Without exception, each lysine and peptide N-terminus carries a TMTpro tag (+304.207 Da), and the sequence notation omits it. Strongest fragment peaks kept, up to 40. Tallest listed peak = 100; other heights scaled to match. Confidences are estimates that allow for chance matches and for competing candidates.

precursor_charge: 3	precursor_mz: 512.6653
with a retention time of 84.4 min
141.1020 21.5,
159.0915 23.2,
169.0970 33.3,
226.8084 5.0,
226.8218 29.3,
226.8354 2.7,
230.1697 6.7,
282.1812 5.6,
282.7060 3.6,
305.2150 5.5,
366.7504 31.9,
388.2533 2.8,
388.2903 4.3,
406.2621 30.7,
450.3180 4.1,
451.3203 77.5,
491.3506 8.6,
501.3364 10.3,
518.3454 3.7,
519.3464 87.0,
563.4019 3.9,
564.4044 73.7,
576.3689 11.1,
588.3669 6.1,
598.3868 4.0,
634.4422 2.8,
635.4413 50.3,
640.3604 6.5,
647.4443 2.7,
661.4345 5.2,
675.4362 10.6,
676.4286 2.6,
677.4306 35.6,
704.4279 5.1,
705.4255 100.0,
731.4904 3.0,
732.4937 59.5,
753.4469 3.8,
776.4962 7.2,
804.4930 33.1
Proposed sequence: TLWVPALK, very strong, 99%
PTMs: only the fixed ones
Formula: C62[13C]14H124N12[15N]4O16
Precursor error: +0.5 ppm
Explained intensity: 85%
Backbone bonds with an ion: 7 of 7
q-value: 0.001
Peak labels: 141.1020 internal-PA-CO | 159.0915 imm. W | 169.0970 internal-PA | 282.1812 internal-PAL | 282.7060 y2++ | 305.2150 whole tag | 366.7504 y4++ | 406.2621 b1 | 451.3203 y1 | 491.3506 a2 | 501.3364 b2-H2O | 519.3464 b2 | 564.4044 y2 | 635.4413 y3 | 677.4306 a3 | 705.4255 b3 | 732.4937 y4 | 776.4962 a4 | 804.4930 b4

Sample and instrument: Cleavage enzyme: trypsin. Acquisition was done on Orbitrap Fusion Lumos.